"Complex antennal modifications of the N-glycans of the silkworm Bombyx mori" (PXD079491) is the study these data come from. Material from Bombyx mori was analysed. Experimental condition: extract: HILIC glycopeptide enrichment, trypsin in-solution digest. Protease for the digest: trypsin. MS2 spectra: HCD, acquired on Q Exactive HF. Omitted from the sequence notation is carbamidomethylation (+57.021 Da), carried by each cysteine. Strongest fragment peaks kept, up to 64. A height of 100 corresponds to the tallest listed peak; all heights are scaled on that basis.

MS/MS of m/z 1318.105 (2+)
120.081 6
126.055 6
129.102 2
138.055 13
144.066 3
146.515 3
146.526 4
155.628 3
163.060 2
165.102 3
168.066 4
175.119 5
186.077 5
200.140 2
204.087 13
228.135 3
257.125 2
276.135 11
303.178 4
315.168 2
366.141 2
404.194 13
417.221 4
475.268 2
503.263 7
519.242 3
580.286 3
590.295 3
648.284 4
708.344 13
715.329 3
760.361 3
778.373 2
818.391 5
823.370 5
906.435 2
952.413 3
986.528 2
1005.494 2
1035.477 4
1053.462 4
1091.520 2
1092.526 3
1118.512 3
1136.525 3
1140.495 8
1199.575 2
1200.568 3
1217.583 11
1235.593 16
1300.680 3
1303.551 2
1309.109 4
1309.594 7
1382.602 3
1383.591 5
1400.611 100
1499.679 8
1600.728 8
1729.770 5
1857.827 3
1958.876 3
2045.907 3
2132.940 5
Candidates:
1. FQQVSSTQETVPYSTEDQYNQR (confidence 0.99)
Calculated mass: 2634.1834 Da
Cleavages seen: 20 of 21
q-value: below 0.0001
Observed mass: 2634.195 Da
Peak assignments: y1 at 175.119; y2 at 303.178; y3 at 417.221; y4 at 580.286; y5 at 708.344; y6 at 823.370; y7 at 952.413; y8 at 1053.462; y9 at 1140.495; y10 at 1303.551; y11 at 1400.611; y12 at 1499.679; y13 at 1600.728; y14 at 1729.770; y15 at 1857.827; y16 at 1958.876; y17 at 2045.907; y18 at 2132.940; b2 at 276.135; b3 at 404.194; b4 at 503.263; b5 at 590.295; b7 at 778.373; b8 at 906.435; b9 at 1035.477; b10 at 1136.525; b11 at 1235.593; y11-H2O at 1382.602; y11-NH3 at 1383.591; b7-H2O at 760.361; b10-H2O at 1118.512; b11-H2O at 1217.583; a4 at 475.268; p-NH3^2+ at 1309.594; QV-CO internal at 200.140; QV internal at 228.135; QQ internal at 257.125; QVS internal at 315.168; F immonium at 120.081